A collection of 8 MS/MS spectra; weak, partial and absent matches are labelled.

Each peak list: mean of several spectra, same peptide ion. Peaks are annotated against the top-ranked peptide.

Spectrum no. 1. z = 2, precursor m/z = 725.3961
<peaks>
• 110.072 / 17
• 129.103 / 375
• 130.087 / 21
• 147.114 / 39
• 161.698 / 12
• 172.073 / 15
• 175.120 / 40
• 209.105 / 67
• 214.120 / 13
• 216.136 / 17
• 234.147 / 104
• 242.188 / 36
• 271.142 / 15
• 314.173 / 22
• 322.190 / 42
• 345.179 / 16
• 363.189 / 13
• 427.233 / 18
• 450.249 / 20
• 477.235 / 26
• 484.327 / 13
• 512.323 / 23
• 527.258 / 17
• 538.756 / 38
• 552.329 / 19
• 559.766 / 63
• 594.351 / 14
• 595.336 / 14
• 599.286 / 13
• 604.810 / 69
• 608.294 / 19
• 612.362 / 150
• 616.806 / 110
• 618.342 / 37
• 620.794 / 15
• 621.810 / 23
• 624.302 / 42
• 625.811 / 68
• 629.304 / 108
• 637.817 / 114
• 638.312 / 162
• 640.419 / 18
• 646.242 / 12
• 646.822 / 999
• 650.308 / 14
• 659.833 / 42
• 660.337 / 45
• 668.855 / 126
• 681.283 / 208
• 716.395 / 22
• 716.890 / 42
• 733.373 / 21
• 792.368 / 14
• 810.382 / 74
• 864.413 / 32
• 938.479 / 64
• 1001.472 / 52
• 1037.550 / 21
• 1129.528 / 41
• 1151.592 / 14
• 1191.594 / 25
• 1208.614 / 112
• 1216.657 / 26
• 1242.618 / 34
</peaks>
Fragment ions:
mz,ion
129.103,y1-H2O
668.855,y11^2+
1208.614,y10
234.147,y2
810.382,y6
604.810,y10^2+
938.479,y7
716.890,p-NH3^2+
624.302,y5
147.114,y1
242.188,b2
477.235,y4
1216.657,b10
1191.594,y10-NH3
512.323,b5
716.395,p-H2O^2+
130.087,y1-NH3
1037.550,y8
640.419,b6
216.136,y2-H2O
345.179,y3-H2O
271.142,int(GNV)
1151.592,y9
792.368,y6-H2O
363.189,y3
484.327,a5
Assignment: IKGNVKWFNESK
Match confidence: high, 99%
Bonds covered: 11 of 11

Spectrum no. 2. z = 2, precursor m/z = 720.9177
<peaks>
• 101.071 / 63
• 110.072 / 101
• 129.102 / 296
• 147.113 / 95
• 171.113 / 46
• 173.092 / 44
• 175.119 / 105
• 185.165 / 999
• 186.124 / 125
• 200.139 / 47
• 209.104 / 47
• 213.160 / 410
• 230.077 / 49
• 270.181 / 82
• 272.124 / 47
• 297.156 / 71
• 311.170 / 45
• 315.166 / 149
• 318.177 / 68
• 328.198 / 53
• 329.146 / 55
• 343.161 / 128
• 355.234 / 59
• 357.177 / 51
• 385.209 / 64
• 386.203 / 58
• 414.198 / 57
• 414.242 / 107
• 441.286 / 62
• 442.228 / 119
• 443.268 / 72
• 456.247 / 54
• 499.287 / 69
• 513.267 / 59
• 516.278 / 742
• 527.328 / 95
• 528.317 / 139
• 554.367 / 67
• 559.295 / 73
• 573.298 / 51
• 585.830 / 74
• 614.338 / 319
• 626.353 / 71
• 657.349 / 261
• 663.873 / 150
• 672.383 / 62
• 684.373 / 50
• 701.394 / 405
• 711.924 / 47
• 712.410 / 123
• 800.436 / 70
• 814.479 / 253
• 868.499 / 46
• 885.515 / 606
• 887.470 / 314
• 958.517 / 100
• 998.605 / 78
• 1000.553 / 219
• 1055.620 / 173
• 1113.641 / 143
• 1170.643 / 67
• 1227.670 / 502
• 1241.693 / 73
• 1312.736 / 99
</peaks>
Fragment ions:
mz,ion
887.470,y7
1000.553,y8
1113.641,y9
712.410,p-NH3^2+
175.119,y1
1312.736,y11
559.295,y4
1241.693,y10
800.436,y6
554.367,b5
101.071,imm Q
441.286,b4
672.383,y5
328.198,b3
200.139,b2
311.170,b3-NH3
Assignment: KAQLLSQIQQQR
Match confidence: high, 99%
Bonds covered: 9 of 11

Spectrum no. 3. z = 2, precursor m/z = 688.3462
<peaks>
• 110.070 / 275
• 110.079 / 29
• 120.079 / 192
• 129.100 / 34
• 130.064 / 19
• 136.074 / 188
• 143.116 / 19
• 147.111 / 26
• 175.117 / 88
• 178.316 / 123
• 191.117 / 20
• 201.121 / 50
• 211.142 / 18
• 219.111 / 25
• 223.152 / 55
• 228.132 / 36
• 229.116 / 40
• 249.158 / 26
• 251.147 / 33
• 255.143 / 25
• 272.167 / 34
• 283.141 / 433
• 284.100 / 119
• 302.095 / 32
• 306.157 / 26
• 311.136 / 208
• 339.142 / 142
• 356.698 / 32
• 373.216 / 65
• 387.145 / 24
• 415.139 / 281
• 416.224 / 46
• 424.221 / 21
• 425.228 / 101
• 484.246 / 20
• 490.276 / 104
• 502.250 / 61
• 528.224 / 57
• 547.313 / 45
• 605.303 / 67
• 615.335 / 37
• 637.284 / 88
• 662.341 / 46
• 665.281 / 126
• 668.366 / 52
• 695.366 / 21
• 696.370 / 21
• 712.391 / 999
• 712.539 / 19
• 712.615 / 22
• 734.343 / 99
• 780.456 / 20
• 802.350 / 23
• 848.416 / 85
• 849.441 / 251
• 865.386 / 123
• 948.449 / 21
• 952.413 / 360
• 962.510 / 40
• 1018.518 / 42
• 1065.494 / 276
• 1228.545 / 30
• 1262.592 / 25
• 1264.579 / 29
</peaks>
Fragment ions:
mz,ion
175.117,y1
848.416,y7
201.121,a2
662.341,y6
547.313,y5
1018.518,y9
229.116,b2
1262.592,y11
Assignment: IDEGLWDTLSAR
Match confidence: fairly high, 90%
Bonds covered: 7 of 11

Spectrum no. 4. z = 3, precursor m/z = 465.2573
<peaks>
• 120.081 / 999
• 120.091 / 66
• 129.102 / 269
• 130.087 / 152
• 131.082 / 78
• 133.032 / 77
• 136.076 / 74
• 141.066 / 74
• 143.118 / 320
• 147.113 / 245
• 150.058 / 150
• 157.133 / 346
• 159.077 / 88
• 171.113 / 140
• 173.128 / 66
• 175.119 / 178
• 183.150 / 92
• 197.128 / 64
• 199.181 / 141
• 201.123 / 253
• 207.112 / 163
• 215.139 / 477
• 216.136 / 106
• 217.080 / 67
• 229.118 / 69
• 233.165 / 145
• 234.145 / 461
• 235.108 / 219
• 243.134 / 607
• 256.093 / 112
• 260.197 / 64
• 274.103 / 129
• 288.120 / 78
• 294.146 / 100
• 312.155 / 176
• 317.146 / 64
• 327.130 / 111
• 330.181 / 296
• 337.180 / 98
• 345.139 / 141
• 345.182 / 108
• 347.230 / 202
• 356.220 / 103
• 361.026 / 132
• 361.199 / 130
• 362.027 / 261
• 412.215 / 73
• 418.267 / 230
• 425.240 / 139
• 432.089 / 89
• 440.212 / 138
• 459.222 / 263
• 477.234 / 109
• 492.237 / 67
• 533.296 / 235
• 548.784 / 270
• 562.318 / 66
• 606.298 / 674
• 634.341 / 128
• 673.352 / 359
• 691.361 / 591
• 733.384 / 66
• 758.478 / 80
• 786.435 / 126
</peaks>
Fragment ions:
mz,ion
120.081,imm F
243.134,b2
691.361,y7
215.139,a2
234.145,y2
673.352,y7-H2O
143.118,int(IG-CO)
129.102,y1-H2O
201.123,y4-NH3^2+
147.113,y1
533.296,y5
418.267,y4
235.108,int(SF)
347.230,y3
207.112,int(SF-CO)
130.087,y1-NH3
345.139,int(GTDA)
171.113,int(IG)
425.240,b4-H2O
274.103,int(GTD)
634.341,y6
786.435,y8-H2O
256.093,int(GTD-H2O)
477.234,int(ELSF)
216.136,y2-H2O
356.220,b3
337.180,y7-H2O^2+
159.077,int(GT)
131.082,int(GT-CO)
288.120,int(TDA)
141.066,int(GT-H2O)
217.080,int(TD)
Assignment: IELSFIGTDALSK
Match confidence: high, 99%
Bonds covered: 9 of 12

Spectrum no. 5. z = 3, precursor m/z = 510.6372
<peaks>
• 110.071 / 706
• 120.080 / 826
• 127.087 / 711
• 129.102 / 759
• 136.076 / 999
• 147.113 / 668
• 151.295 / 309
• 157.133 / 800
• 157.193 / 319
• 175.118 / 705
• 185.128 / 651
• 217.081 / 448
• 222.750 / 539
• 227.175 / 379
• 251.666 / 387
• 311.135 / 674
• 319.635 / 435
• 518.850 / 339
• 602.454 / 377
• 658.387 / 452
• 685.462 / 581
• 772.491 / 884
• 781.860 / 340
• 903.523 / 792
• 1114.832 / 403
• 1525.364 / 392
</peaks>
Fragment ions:
mz,ion
772.491,y7
157.133,a2
903.523,y8
129.102,y1-H2O
147.113,y1
185.128,b2
685.462,y6
Assignment: IASELLMSPSLLKK
Match confidence: fairly high, 90%
Bonds covered: 5 of 13

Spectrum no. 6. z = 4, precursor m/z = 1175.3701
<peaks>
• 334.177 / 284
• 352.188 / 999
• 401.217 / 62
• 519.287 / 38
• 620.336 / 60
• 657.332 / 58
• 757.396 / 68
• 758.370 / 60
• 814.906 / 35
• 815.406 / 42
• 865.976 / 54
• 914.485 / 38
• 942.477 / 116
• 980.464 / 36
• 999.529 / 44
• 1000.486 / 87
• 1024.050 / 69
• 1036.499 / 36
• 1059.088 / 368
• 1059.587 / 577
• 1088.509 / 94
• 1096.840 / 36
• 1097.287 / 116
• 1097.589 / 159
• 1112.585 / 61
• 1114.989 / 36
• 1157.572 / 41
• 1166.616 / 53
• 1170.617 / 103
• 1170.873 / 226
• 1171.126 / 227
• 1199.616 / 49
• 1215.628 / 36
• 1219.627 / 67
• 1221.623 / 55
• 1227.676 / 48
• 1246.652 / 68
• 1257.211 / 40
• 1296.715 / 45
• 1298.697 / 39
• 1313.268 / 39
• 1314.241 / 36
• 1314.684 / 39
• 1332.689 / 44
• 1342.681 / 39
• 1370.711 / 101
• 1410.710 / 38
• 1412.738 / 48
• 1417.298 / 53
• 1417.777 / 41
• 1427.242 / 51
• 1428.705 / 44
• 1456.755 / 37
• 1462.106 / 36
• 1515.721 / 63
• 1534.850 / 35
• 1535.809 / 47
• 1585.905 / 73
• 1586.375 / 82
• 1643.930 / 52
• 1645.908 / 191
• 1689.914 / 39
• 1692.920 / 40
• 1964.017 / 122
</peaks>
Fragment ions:
mz,ion
1171.126,p-NH3^4+
1170.873,p-H2O^4+
942.477,y9
1370.711,y40^3+
757.396,y7
1515.721,y15
401.217,y4-NH3
1112.585,y11
620.336,y6
758.370,y15^2+
657.332,y13^2+
1199.616,y12
1535.809,b30^2+
1428.705,y14
999.529,b11-H2O
815.406,y16^2+ 13C
1257.211,b25^2+
1342.681,y25^2+
1314.684,b39^3+
519.287,y5
980.464,y19^2+
1215.628,b13-NH3
814.906,y16^2+
Assignment: ISIFAGQSGVGKSSLLN[+0.9840]ALLGLQKEILTN[+0.9840]DISDNSGLGQHTTTAAR
Match confidence: low, 60%
Next best: ISIFAGQ[+0.9840]SGVGKSSLLN[+0.9840]ALLGLQKEILTNDISDNSGLGQHTTTAAR [very low, 25%]
The doubt is over which residue is modified.

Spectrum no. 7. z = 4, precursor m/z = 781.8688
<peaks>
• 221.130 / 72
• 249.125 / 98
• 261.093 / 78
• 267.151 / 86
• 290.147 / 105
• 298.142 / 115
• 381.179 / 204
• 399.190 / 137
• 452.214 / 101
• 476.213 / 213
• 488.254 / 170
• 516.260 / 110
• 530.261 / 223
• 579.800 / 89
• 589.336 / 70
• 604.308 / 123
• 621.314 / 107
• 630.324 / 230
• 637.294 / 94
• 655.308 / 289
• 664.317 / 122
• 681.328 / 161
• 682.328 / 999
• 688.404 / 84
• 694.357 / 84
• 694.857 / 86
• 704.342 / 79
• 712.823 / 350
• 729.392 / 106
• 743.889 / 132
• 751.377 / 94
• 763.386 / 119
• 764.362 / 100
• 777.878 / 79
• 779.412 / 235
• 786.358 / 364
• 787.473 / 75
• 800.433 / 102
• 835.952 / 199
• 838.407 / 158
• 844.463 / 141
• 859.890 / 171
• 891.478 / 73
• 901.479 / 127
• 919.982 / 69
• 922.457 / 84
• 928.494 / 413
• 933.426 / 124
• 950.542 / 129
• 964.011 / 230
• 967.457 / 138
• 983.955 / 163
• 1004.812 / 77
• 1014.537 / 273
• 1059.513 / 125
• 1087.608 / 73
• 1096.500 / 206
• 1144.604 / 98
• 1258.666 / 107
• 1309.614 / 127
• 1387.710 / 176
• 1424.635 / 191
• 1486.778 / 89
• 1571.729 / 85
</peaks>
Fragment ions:
mz,ion
786.358,y14^2+
712.823,y13^2+
655.308,y12^2+
630.324,b11^2+
530.261,b9^2+
476.213,y4
1096.500,y9
1424.635,y13
859.890,y15^2+
983.955,y17^2+
838.407,y7
967.457,y8
399.190,y10^3+
1309.614,y12
1059.513,b9
933.426,y16^2+
604.308,y5
621.314,b11-H2O^2+
290.147,y2
249.125,int(TF)
751.377,y6
579.800,b10^2+
694.857,b12-H2O^2+
922.457,b8
221.130,int(TF-CO)
Assignment: ISETEKYAHVTFFFN[+0.9840]GGVEESFKGEDR
Match confidence: high, 99%
Bonds covered: 16 of 26

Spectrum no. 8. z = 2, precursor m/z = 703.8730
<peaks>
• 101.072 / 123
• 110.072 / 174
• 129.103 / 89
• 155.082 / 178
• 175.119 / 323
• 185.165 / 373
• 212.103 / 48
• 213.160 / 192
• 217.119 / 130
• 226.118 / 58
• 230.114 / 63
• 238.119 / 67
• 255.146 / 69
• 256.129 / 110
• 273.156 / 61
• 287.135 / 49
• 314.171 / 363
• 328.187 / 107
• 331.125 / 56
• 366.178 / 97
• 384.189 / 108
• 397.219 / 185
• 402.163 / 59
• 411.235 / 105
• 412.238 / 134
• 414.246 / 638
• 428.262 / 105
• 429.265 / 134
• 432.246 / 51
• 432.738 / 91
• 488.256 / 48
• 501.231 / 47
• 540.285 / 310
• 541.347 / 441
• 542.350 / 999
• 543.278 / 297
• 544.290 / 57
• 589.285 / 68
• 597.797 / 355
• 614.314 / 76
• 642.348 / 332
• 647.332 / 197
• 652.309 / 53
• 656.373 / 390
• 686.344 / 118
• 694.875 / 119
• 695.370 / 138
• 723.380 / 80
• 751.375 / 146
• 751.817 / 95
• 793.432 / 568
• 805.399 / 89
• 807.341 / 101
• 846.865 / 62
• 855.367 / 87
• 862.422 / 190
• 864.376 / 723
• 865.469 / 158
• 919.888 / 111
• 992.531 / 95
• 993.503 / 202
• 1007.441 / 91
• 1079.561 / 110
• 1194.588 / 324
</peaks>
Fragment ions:
mz,ion
414.246,y4
793.432,y7
656.373,y6
185.165,a2
597.797,y11^2+
1194.588,y11
175.119,y1
540.285,y10^2+
543.278,b5
993.503,b9
647.332,y12^2+
213.160,b2
397.219,y7^2+
110.072,imm H
751.375,b7
695.370,p-H2O^2+ 13C
101.072,imm Q
694.875,p-H2O^2+
1079.561,y10
328.187,b3
992.531,y9
432.738,b8^2+
723.380,a7
614.314,b6
589.285,y11-NH3^2+
402.163,int(DSQA)
544.290,b5 13C
331.125,int(DSQ)
287.135,int(SQA)
Assignment: IVDSQAHLEPAAR
Match confidence: high, 99%
Bonds covered: 10 of 12

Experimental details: The sample was obtained from Escherichia coli. Frag. method: HCD.